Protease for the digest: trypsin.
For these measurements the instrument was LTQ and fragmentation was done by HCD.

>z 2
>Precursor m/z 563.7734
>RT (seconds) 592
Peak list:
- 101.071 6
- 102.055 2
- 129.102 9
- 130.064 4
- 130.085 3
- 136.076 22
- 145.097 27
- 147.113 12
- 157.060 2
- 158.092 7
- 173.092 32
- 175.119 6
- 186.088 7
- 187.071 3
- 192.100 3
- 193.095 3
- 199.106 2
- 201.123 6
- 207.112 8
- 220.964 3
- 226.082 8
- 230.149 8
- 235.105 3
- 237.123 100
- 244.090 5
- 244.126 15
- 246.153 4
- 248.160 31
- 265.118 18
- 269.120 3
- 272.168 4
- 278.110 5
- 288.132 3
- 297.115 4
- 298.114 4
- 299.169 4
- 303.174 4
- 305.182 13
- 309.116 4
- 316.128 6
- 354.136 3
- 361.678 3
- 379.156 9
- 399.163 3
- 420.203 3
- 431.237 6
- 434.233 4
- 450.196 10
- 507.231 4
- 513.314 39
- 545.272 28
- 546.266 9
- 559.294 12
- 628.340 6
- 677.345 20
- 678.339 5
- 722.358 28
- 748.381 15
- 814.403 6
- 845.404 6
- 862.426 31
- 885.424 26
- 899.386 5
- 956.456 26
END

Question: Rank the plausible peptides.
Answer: TYNAIGSDGTK [99%]

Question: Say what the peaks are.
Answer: 129.102 y1-H2O, 130.085 y1-NH3, 136.076 immonium Y, 147.113 y1, 158.092 int(NA-CO), 186.088 int(NA), 230.149 y2-H2O, 237.123 a2, 248.160 y2, 265.118 b2, 299.169 int(NAI), 305.182 y3, 379.156 b3, 420.203 y4, 450.196 b4, 545.272 b5-H2O, 677.345 y7, 748.381 y8, 845.404 y9-NH3, 862.426 y9

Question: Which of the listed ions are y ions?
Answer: y1, y2, y3, y4, y7, y8 and y9.

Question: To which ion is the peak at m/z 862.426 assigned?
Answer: The annotation at m/z 862.426 is y9, which stands for the last 9 residues (NAIGSDGTK), charge 1+.

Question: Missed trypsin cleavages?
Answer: Zero missed sites.

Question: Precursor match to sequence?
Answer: Theory gives m/z 563.7724; the error is then +1.8 ppm.